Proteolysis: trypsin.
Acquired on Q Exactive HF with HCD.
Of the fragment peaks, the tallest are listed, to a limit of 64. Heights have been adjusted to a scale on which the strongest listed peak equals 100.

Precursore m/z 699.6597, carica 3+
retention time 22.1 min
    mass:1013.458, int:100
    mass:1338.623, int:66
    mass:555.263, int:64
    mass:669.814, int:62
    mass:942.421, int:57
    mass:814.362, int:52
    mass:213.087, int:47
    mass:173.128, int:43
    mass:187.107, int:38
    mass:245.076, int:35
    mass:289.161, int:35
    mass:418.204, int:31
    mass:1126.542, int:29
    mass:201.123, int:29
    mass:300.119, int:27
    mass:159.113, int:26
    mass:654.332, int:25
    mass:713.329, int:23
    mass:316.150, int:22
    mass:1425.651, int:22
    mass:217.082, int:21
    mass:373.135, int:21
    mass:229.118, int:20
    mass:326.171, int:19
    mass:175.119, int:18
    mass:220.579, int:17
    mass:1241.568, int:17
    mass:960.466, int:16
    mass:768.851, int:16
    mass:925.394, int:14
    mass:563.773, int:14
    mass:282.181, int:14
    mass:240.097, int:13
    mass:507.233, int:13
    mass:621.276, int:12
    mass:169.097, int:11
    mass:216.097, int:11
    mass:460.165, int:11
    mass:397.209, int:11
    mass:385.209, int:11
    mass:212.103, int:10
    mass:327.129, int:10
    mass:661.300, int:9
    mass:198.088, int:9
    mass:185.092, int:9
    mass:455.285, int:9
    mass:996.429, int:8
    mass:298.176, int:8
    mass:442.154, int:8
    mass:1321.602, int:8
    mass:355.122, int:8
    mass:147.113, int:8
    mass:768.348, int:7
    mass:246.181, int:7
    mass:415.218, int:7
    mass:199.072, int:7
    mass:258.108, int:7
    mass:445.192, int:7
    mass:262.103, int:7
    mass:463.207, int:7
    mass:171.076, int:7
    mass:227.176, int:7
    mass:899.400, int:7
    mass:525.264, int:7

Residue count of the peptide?
A total of 18 residues.

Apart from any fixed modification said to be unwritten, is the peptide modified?
Yes: carbamidomethylation on C13.

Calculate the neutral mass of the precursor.
First m/z − 1.00728, then × 3: 2095.957 Da.

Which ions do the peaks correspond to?
y8 at 1013.46; y11 at 1338.62; y4 at 555.26; y11++ at 669.81; y7 at 942.42; y6 at 814.36; PD internal at 213.09; SI-CO internal at 173.13; b2 at 187.11; DE internal at 245.08; y2 at 289.16; y3 at 418.20; y9 at 1126.54; SI internal at 201.12; SPD internal at 300.12; a2 at 159.11; y5 at 654.33; y12++ at 713.33; SID internal at 316.15; y12 at 1425.65; DE-CO internal at 217.08; DEQ internal at 373.14; ID internal at 229.12; PDI internal at 326.17; y1 at 175.12; y10 at 1241.57; y13-NH3++ at 768.85; y7-NH3 at 925.39; y9++ at 563.77; b3-H2O at 282.18; EQ-H2O internal at 240.10; y8++ at 507.23; b2-H2O at 169.10; QS internal at 216.10; DEQS internal at 460.17; b4-H2O at 397.21; y11-NH3++ at 661.30; QS-H2O internal at 198.09; SP internal at 185.09; y8-NH3 at 996.43; y11-NH3 at 1321.60; DEQ-H2O internal at 355.12; y13-H2O++ at 768.35; b4 at 415.22; EQ internal at 258.11; SIDE internal at 445.19; y15++ at 899.40; PDIAQ internal at 525.26

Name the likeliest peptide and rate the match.
VSIDEQSPDIAQC[+57.0215]VHENR
Certainty: 99%

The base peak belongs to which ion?
The peak at m/z 1013.458 belongs to y8, i.e. the last 8 residues (AQCVHENR), charge 1+.

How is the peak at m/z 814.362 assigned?
m/z 814.362 is due to y6, that is, the last 6 residues (CVHENR), charge 1+.

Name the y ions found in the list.
y1, y2, y3, y4, y5, y6, y7, y8, y9, y10, y11, y12 and y15.